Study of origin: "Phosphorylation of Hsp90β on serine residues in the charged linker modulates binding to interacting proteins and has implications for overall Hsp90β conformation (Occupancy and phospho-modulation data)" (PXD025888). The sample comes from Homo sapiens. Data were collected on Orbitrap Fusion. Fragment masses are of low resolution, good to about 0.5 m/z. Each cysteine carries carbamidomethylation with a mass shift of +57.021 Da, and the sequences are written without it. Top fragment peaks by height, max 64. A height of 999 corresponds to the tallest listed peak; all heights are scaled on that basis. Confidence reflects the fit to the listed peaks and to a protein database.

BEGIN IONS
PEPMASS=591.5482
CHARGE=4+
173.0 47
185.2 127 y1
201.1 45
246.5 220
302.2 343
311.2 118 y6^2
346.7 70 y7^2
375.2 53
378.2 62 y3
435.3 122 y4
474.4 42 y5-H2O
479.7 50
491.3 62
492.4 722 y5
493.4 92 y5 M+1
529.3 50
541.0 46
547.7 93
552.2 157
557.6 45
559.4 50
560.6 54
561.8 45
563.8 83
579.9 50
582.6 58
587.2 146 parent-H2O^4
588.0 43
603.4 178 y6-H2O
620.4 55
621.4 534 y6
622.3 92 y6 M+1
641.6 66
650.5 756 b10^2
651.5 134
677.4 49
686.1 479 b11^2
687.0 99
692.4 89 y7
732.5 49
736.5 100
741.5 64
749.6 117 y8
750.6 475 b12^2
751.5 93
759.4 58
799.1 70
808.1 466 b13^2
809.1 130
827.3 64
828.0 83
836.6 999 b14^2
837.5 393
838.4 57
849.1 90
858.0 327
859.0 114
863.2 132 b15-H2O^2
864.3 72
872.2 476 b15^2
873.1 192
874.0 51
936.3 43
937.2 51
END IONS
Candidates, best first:
1. R(+10.01)LQQQQR(+10.01)PEDAEDGAEGGGK(+8.01)R(+10.01) (0.99)
Mods: a heavy SILAC label on R1, a heavy SILAC label on R7, a heavy SILAC label on K20 and a heavy SILAC label on R21
Monoisotopic mass: 2362.1608 Da
Mass error: +1.2 ppm
Cleavages seen: 10 of 20
From protein: RNA cytosine C(5)-methyltransferase NSUN2 (NSUN2, Q08J23)
Position in protein: 9-29
Residues the ladder does not order: R1-D10, G19-K20